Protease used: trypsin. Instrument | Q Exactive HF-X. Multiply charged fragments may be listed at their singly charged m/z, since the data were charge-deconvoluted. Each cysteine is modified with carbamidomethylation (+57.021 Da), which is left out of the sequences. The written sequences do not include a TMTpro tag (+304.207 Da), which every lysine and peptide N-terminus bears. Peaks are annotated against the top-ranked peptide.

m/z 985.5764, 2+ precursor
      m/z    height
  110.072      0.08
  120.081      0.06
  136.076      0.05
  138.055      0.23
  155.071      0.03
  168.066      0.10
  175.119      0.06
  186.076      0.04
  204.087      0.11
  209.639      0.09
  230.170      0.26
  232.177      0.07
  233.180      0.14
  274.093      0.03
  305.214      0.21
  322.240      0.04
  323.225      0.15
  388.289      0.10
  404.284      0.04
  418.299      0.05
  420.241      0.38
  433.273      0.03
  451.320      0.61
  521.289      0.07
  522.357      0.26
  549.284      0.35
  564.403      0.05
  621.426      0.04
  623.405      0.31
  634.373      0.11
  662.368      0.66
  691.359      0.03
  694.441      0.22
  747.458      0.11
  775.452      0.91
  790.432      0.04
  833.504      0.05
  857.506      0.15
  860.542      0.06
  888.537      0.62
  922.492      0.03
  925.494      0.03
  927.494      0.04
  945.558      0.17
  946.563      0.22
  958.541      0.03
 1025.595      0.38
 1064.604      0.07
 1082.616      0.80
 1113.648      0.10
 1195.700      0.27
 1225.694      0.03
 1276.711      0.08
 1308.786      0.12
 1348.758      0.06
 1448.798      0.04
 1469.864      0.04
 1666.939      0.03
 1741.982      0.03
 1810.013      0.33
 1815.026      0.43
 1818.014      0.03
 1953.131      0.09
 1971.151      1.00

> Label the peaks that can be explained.
451.320 -> y1 +K; 522.357 -> y2 +A; 623.405 -> y3 +T; 694.441 -> y4 +A; 857.506 -> y5 +Y; 1025.595 -> y7 +PA; 1082.616 -> y8 +G; 1195.700 -> y9 +L; 1308.786 -> y10 +L; 420.241 -> b1 +D; 549.284 -> b2 +Q(deam); 662.368 -> b3 +L; 775.452 -> b4 +L; 888.537 -> b5 +L; 945.558 -> b6 +G; 1113.648 -> b8 +PA; 1276.711 -> b9 +Y; 1448.798 -> b11 +AT; 1064.604 -> y8-H2O; 521.289 -> a2; 634.373 -> a3; 747.458 -> a4; 860.542 -> a5; 136.076 -> imm(Y); 305.214 -> whole tag

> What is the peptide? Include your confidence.
DQ(deam)LLLGPAYATAK
Est. probability: 99%

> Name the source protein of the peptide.
Trifunctional enzyme subunit beta, mitochondrial (HADHB, A0A9F2QAJ6), residues 348 to 360.

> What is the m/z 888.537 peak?
The signal at m/z 888.537 corresponds to b5, namely the first 5 residues (DQLLL), charge 1+.

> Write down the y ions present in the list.
y1, y2, y3, y4, y5, y7, y8, y9 and y10.

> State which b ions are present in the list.
b1, b2, b3, b4, b5, b6, b8, b9 and b11.